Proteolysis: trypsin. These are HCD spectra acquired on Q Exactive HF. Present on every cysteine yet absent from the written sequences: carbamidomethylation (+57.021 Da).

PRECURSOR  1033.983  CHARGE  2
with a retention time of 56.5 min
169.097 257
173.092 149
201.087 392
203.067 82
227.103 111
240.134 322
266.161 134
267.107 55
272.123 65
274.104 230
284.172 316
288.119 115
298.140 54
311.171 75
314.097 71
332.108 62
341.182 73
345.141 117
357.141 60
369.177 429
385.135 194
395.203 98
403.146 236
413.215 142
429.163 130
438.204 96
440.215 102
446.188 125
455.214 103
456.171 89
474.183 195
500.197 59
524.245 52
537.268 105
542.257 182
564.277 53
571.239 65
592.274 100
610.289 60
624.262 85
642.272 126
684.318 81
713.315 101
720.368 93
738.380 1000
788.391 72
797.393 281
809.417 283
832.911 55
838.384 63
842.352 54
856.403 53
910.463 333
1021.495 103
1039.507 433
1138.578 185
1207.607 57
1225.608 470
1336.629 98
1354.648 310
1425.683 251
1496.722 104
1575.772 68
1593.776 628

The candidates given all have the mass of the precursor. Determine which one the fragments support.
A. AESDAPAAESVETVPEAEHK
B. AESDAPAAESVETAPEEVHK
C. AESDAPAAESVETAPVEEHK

Select C (AESDAPAAESVETAPVEEHK). Match counts for b and y ions: 21 for A, 21 for B and 23 for C.

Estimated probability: 0.99
Peak annotations: 169.097 internal-AP | 173.092 a2 | 201.087 b2 | 203.067 internal-SD | 240.134 internal-APA | 266.161 y2-H2O | 267.107 internal-EH | 272.123 internal-AAE | 274.104 internal-SDA | 284.172 y2 | 288.119 b3 | 311.171 internal-APAA | 314.097 internal-ESD-H2O | 332.108 internal-ESD | 369.177 internal-PAAE | 385.135 b4-H2O | 395.203 y3-H2O | 403.146 b4 | 413.215 y3 | 446.188 a5 | 455.214 internal-PVEE | 456.171 b5-H2O | 474.183 b5 | 524.245 y4-H2O | 542.257 y4 | 571.239 b6 | 592.274 internal-PVEEH | 624.262 b7-H2O | 642.272 b7 | 713.315 b8 | 720.368 y6-H2O | 738.380 y6 | 788.391 y15-H2O++ | 797.393 y15++ | 809.417 y7 | 832.911 y16++ | 842.352 b9 | 910.463 y8 | 1021.495 y9-H2O | 1039.507 y9 | 1138.578 y10 | 1207.607 y11-H2O | 1225.608 y11 | 1336.629 y12-H2O | 1354.648 y12 | 1425.683 y13 | 1496.722 y14 | 1575.772 y15-H2O | 1593.776 y15